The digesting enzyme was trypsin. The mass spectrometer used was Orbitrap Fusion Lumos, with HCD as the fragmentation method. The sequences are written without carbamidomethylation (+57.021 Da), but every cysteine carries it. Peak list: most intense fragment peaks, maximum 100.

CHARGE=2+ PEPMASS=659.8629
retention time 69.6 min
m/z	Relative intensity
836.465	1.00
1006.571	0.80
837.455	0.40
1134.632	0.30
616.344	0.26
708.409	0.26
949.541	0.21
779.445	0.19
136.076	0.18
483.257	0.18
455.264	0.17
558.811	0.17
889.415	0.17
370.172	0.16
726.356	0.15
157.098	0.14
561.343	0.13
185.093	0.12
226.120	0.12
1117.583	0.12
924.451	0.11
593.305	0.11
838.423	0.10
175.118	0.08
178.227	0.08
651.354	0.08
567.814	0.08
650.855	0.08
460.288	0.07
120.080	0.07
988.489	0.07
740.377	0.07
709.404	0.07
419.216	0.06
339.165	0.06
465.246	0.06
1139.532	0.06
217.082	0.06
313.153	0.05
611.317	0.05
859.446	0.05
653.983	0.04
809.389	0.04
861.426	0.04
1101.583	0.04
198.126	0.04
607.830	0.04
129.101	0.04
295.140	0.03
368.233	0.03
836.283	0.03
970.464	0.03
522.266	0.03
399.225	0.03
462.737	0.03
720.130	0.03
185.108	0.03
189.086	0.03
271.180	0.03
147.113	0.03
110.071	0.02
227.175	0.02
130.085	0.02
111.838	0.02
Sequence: SPQGLGAFTSVVR
Conf.: secure
Alternative assignments: none
Molecular formula: C58H95N17O18; Calculated mass: 1317.7041 Da; Precursor mass error: +5.4 ppm; Share of listed intensity explained: 72%; Bonds covered: 10 of 12; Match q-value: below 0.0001
Fragment matches:
* 175.12 = y1 +R
* 460.29 = y4 +SVV
* 561.34 = y5 +T
* 708.41 = y6 +F
* 779.45 = y7 +A
* 836.47 = y8 +G
* 949.54 = y9 +L
* 1006.57 = y10 +G
* 1134.63 = y11 +Q
* 567.81 = y11^2
* 616.34 = y12^2 +P
* 185.09 = b2 +SP
* 313.15 = b3 +Q
* 370.17 = b4 +G
* 483.26 = b5 +L
* 611.32 = b7 +GA
* 859.45 = b9 +FT
* 1117.58 = y11-NH3
* 558.81 = y11-H2O^2
* 607.83 = y12-NH3^2
* 295.14 = b3-H2O
* 465.25 = b5-H2O
* 522.27 = b6-H2O
* 593.31 = b7-H2O
* 740.38 = b8-H2O
* 157.10 = a2
* 455.26 = a5
* 650.86 = prec-H2O^2
* 651.35 = prec-NH3^2
* 189.09 = TS internal
* 198.13 = PQ-CO internal
* 226.12 = PQ internal
* 120.08 = F immonium